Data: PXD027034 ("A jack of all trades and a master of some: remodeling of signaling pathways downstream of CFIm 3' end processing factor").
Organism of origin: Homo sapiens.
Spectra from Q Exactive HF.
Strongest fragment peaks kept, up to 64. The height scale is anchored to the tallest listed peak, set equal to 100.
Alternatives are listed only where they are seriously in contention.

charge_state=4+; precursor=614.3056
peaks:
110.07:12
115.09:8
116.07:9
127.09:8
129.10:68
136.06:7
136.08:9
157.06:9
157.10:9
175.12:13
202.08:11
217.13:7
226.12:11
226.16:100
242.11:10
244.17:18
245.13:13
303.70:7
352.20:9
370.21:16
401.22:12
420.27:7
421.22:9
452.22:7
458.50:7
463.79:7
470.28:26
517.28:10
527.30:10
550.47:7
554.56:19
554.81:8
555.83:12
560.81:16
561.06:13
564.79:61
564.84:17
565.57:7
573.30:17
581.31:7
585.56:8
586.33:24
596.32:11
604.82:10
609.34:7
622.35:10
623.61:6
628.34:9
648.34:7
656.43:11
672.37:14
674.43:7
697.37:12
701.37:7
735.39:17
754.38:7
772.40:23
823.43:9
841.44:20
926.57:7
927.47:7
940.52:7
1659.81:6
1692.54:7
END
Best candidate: unknown